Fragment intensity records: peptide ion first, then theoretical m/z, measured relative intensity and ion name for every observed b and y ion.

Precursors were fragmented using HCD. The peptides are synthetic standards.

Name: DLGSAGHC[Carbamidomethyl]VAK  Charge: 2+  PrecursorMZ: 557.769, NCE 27
[147.113, 26] (y1)
[218.150, 17] (y2)
[229.118, 39] (b2)
[286.140, 22] (b3)
[373.172, 14] (b4)
[443.714, 100] (y9++)
[444.209, 50] (b5)
[500.256, 43] (y10++)
[614.308, 14] (y5)
[671.329, 50] (y6)
[742.366, 40] (y7)
[886.420, 73] (y9)

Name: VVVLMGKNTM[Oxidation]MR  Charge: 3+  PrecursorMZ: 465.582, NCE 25
[175.119, 2] (y1)
[199.144, 28] (b2)
[227.101, 1] (y3++)
[298.213, 5] (b3)
[398.694, 2] (y6++)
[411.297, 1] (b4)
[427.205, 10] (y7++)
[453.195, 1] (y3)
[492.725, 30] (y8++)
[549.267, 36] (y9++)
[554.242, 2] (y4)
[598.801, 100] (y10++)
[648.335, 16] (y11++)
[668.285, 6] (y5)
[796.380, 1] (y6)
[853.402, 6] (y7)
[984.442, 5] (y8)
[1097.526, 1] (y9)

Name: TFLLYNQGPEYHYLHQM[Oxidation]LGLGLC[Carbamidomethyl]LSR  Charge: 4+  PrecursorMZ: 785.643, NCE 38
[175.119, 10] (y1)
[249.123, 100] (b2)
[262.151, 6] (y2)
[362.207, 31] (b3)
[375.235, 4] (y3)
[475.292, 3] (b4)
[505.271, 5] (y13+++)
[535.266, 12] (y4)
[648.350, 5] (y5)
[700.860, 5] (y12++)
[705.371, 27] (y6)
[818.455, 11] (y7)
[838.934, 2] (y14++)
[875.477, 40] (y8)
[907.464, 7] (y15++)
[988.561, 17] (y9)
[988.995, 4] (y16++)
[1013.505, 2] (y25+++)
[1102.043, 3] (y18++)
[1130.554, 6] (y19++)
[1135.596, 5] (y10)
[1251.604, 2] (y21++)
[1263.655, 6] (y11)
[1400.714, 5] (y12)
[1513.798, 2] (y13)
[1676.861, 2] (y14)

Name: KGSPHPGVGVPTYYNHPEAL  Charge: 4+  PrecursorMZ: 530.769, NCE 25
[132.102, 52] (y1)
[137.081, 5] (b3++)
[203.139, 13] (y2)
[380.709, 6] (b8++)
[409.219, 16] (b9++)
[422.203, 11] (y7++)
[429.234, 12] (y4)
[458.754, 100] (b10++)
[503.735, 13] (y8++)
[507.267, 24] (b5)
[557.804, 39] (b12++)
[602.785, 11] (y10++)
[639.336, 14] (b13++)
[639.980, 8] (b18+++)
[663.659, 33] (b19+++)
[680.336, 21] (y6)
[817.432, 7] (b9)
[843.400, 29] (y7)
[916.500, 19] (b10)
[1006.463, 14] (y8)

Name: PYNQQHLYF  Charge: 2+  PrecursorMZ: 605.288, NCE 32
[166.086, 40] (y1)
[261.123, 25] (b2)
[329.150, 21] (y2)
[375.166, 13] (b3)
[384.675, 100] (b6++)
[441.217, 42] (b7++)
[579.293, 11] (y4)
[631.283, 27] (b5)
[768.342, 70] (b6)
[949.453, 27] (y7)
[1112.516, 18] (y8)

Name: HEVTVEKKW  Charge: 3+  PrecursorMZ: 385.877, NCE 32
[205.097, 8] (y1)
[231.147, 3] (y3++)
[234.116, 5] (b4++)
[267.109, 100] (b2)
[295.668, 2] (y4++)
[333.192, 71] (y2)
[345.203, 6] (y5++)
[348.172, 58] (b6++)
[366.177, 84] (b3)
[395.727, 4] (y6++)
[412.219, 1] (b7++)
[445.261, 3] (y7++)
[461.287, 33] (y3)
[467.225, 79] (b4)
[476.267, 8] (b8++)
[509.782, 2] (y8++)
[566.293, 11] (b5)
[590.330, 35] (y4)
[689.398, 8] (y5)
[695.336, 7] (b6)
[790.446, 4] (y6)
[823.431, 2] (b7)

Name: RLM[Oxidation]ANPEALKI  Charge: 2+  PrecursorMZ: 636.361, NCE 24
[132.102, 1] (y1)
[260.197, 29] (y2)
[350.184, 1] (b6++)
[373.281, 7] (y3)
[414.705, 11] (b7++)
[444.318, 6] (y4)
[450.224, 19] (b8++)
[506.766, 5] (b9++)
[570.813, 8] (b10++)
[602.308, 10] (b5)
[670.413, 3] (y6)
[828.403, 16] (b7)
[899.440, 38] (b8)
[1012.524, 100] (b9)
[1140.619, 1] (b10)

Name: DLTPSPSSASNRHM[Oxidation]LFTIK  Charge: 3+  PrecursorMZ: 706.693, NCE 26
[147.113, 3] (y1)
[229.118, 27] (b2)
[330.166, 16] (b3)
[698.336, 9] (b7)
[802.914, 22] (y14++)
[846.430, 10] (y15++)
[894.957, 100] (y16++)
[929.941, 3] (b17++)
[945.481, 21] (y17++)

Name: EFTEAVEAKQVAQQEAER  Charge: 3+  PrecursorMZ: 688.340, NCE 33
[175.119, 21] (y1)
[277.118, 21] (b2)
[304.162, 7] (y2)
[375.199, 22] (y3)
[378.166, 8] (b3)
[504.241, 26] (y4)
[507.209, 1] (b4)
[578.246, 3] (b5)
[593.812, 19] (y10++)
[629.331, 26] (y11++)
[632.300, 40] (y5)
[693.852, 28] (y12++)
[743.386, 33] (y13++)
[760.358, 50] (y6)
[778.905, 40] (y14++)
[831.396, 100] (y7)
[843.426, 18] (y15++)
[893.950, 32] (y16++)
[930.464, 61] (y8)
[1005.489, 2] (b9)
[1058.522, 68] (y9)
[1133.547, 1] (b10)
[1186.617, 17] (y10)
[1257.655, 12] (y11)
[1386.697, 7] (y12)
[1556.803, 1] (y14)

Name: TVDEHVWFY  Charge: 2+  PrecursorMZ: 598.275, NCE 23
[182.081, 100] (y1)
[201.123, 38] (b2)
[316.150, 3] (b3)
[329.150, 68] (y2)
[434.203, 11] (b7++)
[445.193, 1] (b4)
[498.217, 1] (y7++)
[507.738, 19] (b8++)
[515.229, 6] (y3)
[547.751, 1] (y8++)
[582.252, 7] (b5)
[614.297, 1] (y4)
[681.320, 26] (b6)
[751.356, 2] (y5)
[867.400, 64] (b7)
[880.399, 2] (y6)
[995.426, 56] (y7)
[1014.468, 70] (b8)
[1094.494, 2] (y8)

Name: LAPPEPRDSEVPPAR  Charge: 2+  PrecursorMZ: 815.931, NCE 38
[175.119, 72] (y1)
[185.128, 5] (b2)
[440.262, 59] (y4)
[539.330, 34] (y5)
[562.296, 100] (y10++)
[675.344, 6] (y12++)
[723.870, 68] (y13++)
[755.405, 33] (y7)
[870.432, 7] (y8)
[876.457, 8] (b8)
[1092.532, 33] (b10)
[1191.600, 17] (b11)
[1456.743, 8] (b14)

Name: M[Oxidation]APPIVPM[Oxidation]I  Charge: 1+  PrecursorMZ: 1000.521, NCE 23
[219.080, 1] (b2)
[279.137, 1] (y2)
[316.133, 1] (b3)
[376.190, 24] (y3)
[413.185, 1] (b4)
[475.258, 9] (y4)
[526.269, 8] (b5)
[625.338, 100] (b6)
[685.395, 1] (y6)
[722.391, 1] (b7)
[782.448, 52] (y7)
[853.485, 1] (y8)
[869.426, 2] (b8)

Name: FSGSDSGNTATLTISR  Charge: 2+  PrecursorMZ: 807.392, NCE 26
[175.119, 19] (y1)
[235.108, 31] (b2)
[262.151, 74] (y2)
[292.129, 12] (b3)
[375.235, 55] (y3)
[476.283, 89] (y4)
[494.188, 49] (b5)
[560.801, 10] (y11++)
[581.220, 10] (b6)
[589.367, 52] (y5)
[638.242, 9] (b7)
[690.342, 36] (y14++)
[690.414, 80] (y6)
[733.858, 32] (y15++)
[752.285, 18] (b8)
[761.452, 89] (y7)
[853.332, 9] (b9)
[862.499, 80] (y8)
[924.369, 9] (b10)
[976.542, 50] (y9)
[1033.564, 100] (y10)
[1120.596, 99] (y11)
[1235.623, 69] (y12)
[1322.655, 22] (y13)
[1379.676, 42] (y14)
[1466.708, 10] (y15)